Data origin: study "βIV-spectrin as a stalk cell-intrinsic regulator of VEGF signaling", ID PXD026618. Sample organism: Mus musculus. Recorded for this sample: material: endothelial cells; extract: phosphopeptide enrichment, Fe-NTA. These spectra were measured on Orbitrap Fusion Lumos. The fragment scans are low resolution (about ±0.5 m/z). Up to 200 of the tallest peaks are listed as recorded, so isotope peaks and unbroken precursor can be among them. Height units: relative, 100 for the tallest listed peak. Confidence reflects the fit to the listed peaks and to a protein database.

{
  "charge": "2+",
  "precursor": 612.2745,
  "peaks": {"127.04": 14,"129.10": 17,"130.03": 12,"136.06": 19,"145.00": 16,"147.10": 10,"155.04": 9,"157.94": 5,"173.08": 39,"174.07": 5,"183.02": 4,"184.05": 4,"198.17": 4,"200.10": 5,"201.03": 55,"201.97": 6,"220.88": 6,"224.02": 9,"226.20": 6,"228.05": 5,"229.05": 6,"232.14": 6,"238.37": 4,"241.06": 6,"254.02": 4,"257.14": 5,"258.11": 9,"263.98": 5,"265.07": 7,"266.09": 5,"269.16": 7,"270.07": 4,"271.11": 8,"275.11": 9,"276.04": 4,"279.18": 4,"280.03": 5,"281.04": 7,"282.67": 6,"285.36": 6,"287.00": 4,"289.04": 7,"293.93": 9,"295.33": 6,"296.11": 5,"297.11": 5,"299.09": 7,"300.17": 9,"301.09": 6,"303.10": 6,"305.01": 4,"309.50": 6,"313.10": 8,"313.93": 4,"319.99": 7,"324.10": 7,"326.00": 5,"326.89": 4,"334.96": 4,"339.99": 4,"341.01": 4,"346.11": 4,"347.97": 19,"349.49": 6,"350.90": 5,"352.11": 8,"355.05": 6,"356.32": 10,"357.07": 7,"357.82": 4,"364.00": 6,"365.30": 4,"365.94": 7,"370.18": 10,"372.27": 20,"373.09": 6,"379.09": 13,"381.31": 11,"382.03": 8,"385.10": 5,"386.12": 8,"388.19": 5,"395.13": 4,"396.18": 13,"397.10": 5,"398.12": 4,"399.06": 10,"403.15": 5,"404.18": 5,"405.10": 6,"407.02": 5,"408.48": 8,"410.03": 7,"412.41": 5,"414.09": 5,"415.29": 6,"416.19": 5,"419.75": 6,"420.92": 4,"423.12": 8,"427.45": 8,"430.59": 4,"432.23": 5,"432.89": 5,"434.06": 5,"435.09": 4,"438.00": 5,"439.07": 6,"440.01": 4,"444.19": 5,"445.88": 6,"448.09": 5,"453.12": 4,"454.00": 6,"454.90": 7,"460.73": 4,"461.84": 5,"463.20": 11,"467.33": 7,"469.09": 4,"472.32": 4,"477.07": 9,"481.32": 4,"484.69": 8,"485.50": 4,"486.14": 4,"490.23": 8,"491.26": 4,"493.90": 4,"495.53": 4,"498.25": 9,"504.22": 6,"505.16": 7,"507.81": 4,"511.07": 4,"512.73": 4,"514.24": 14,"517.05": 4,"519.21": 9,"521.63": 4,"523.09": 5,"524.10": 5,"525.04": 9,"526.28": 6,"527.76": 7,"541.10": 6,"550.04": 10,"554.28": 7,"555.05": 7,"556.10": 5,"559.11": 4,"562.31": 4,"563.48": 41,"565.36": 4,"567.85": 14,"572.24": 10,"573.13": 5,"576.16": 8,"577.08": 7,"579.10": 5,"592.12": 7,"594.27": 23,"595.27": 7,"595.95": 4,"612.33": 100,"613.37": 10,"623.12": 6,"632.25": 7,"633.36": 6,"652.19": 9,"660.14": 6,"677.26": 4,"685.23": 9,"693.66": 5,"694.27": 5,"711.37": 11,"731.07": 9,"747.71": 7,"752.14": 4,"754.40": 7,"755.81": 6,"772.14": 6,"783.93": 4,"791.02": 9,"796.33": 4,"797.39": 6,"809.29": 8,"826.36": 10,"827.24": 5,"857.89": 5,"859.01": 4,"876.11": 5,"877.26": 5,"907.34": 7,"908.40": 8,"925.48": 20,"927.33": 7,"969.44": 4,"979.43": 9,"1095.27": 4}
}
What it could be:
1. AEVDNRS[+79.9663]PQK | confident, 99%
Precursor error: +0.1 ppm
Matched intensity: 21%
Source protein: ORC ubiquitin ligase 1 (Obi1, Q8K2Y0)
Location: 204-213
Taxon: Mus musculus
Precursor neutral mass: 1222.534 Da
Labelled peaks: 147.10 (y1); 275.11 (y2); 372.27 (y3); 347.97 (y5++); 809.29 (y6); 201.03 (b2); 300.17 (b3); 415.29 (b4); 685.23 (b6); 129.10 (y1-H2O); 677.26 (y5-H2O); 711.37 (y6-H3PO4); 826.36 (y7-H3PO4); 925.48 (y8-H3PO4); 183.02 (b2-H2O); 754.40 (b7-H3PO4); 979.43 (b9-H3PO4); 173.08 (a2); 463.20 (y8-H3PO4++ or y7++); 563.48 (p-H3PO4++); 373.09 (y3 iso1); 827.24 (y7-H3PO4 iso1)